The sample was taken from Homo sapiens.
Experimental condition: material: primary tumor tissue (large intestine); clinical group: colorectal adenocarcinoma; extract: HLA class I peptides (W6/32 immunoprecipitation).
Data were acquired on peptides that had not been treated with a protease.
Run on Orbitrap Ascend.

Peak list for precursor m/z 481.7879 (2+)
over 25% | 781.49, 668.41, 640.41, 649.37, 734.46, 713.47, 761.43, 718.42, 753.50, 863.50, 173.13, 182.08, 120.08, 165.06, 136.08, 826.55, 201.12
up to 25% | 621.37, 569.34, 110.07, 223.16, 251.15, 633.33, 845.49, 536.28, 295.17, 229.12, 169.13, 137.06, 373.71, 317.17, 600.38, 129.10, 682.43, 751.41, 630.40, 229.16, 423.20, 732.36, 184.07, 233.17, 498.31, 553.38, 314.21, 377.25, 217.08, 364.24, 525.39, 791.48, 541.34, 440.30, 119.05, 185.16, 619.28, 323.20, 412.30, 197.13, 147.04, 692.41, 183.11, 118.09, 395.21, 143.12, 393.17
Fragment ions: [(182.08, "y1 +Y"), (295.17, "y2 +L"), (621.37, "y5 +RAV"), (734.46, "y6 +I"), (863.50, "y7 +E"), (229.12, "b2 +VE"), (498.31, "b4 +IR"), (569.34, "b5 +A"), (668.41, "b6 +V"), (781.49, "b7 +L"), (845.49, "y7-H2O"), (201.12, "a2"), (314.21, "a3"), (541.34, "a5"), (640.41, "a6"), (753.50, "a7"), (440.30, "int. IRAV"), (136.08, "Imm-Y")]
Plausible peptides:
1. VEIRAVLY, 99%
Monoisotopic mass: 961.5597 Da
Precursor error: +1.6 ppm
Share of listed intensity explained: 48%
Bonds covered: 7 of 7
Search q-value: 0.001
From protein: Complement C3 (C3, P01024)
Taxon: Homo sapiens
Neutral mass: 961.561 Da